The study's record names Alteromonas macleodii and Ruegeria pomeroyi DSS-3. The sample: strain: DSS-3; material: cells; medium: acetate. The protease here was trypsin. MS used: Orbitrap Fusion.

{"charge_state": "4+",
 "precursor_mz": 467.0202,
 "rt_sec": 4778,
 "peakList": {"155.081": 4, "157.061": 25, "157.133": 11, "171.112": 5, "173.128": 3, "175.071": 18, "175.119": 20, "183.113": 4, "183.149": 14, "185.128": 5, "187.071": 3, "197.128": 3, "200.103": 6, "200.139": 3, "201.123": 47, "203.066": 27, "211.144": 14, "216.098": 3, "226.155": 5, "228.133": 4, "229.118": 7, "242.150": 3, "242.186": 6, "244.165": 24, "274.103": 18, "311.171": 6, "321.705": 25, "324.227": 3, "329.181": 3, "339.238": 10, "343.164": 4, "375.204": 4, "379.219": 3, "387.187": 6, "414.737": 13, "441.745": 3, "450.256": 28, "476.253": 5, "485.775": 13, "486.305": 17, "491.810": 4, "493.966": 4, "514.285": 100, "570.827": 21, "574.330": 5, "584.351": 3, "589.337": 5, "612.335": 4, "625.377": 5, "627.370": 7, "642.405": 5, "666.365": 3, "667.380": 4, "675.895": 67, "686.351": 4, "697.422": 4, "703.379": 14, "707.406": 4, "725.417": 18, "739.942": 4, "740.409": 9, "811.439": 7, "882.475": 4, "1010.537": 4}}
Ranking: {"SDALKPLIGAAADRPLTR": 0.99}
Precursor mass error: -0.7 ppm; Matched intensity: 74%; Backbone bonds with an ion: 14 of 17; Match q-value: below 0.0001; Protein match: Anthranilate phosphoribosyltransferase (trpD, Q5LRH8); Residues: 2-19; Protein's organism: Ruegeria pomeroyi; Stretches of unproven order: S1-D2, P15-T17
Peak labels:
* 157.133 = internal-AL-CO
* 171.112 = internal-IG
* 175.071 = a2
* 175.119 = y1
* 183.149 = internal-PL-CO
* 185.128 = internal-AL
* 187.071 = internal-DA
* 200.103 = internal-GAA
* 203.066 = b2
* 211.144 = internal-PL
* 226.155 = internal-KP
* 242.150 = internal-IGA
* 242.186 = internal-LK
* 274.103 = b3
* 321.705 = y5 2+
* 324.227 = internal-PLI
* 339.238 = internal-LKP
* 379.219 = y6 2+
* 387.187 = b4
* 414.737 = y7 2+
* 441.745 = y8-NH3 2+
* 450.256 = y8 2+
* 485.775 = y9 2+
* 486.305 = y4
* 514.285 = y10 2+
* 570.827 = y11 2+
* 612.335 = b6
* 625.377 = y5-NH3
* 627.370 = y12 2+
* 642.405 = y5
* 667.380 = y13-NH3 2+
* 675.895 = y13 2+
* 697.422 = a7
* 707.406 = b7-H2O
* 725.417 = b7
* 739.942 = y14 2+
* 740.409 = y6-NH3
* 811.439 = y7-NH3
* 882.475 = y8-NH3
* 1010.537 = y10-NH3
Looks chimeric with: DLNLTMPK (2+), giving b2 229.118, y2 244.165, b3 343.164, y3 375.204, y4 476.253, y5 589.337, y6 703.379